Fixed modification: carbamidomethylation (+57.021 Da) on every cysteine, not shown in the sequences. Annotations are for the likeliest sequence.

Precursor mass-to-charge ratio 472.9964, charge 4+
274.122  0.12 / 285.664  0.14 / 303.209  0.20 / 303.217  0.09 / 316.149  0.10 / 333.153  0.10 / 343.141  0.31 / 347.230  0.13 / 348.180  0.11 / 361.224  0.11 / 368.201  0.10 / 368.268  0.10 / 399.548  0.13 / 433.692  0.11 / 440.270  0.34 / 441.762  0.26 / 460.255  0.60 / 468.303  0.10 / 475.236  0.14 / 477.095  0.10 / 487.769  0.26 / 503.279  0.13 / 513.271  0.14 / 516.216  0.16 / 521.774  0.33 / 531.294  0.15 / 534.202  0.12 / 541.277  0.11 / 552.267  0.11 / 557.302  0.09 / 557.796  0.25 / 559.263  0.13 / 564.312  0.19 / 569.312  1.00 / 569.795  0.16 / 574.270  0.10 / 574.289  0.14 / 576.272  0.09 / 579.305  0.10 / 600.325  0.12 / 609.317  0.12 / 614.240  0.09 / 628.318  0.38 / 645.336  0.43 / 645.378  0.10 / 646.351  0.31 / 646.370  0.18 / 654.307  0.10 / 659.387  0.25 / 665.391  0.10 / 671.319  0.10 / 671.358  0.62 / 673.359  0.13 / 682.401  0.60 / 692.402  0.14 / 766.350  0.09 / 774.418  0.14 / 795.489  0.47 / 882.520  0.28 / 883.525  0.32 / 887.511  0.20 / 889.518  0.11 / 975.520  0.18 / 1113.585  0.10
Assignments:
m/z 303.217: y_2
m/z 440.270: y_3
m/z 569.312: y_4
m/z 682.401: y_5
m/z 795.489: y_6
m/z 882.520: y_7
m/z 441.762: y_7++
m/z 521.774: y_8++
m/z 348.180: y_8+++
m/z 1113.585: y_9
m/z 557.302: y_9++
m/z 460.255: b_4
m/z 531.294: b_5
m/z 645.336: b_6
m/z 513.271: y_8-NH3++
m/z 671.319: y_11-NH3++
m/z 628.318: b_6-NH3
First choice: KAM[Oxidation]LANMACSLIEHKR
Estimated confidence: 99%
Mods: oxidation on M3
Calculated mass: 1887.9481 Da
Explained intensity: 43%
Backbone bonds with an ion: 11 of 15
From protein: Large ribosomal subunit protein bL17 (rplQ, A5FN14)
Location: 18-33
Measured neutral mass: 1887.956 Da
Stretches of unproven order: K1-L4, K15-R16

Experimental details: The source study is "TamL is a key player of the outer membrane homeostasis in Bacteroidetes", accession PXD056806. Taxonomy: Flavobacterium johnsoniae. The sample: medium: CYE medium. The digest was prepared with trypsin. The measurements were made on timsTOF Pro.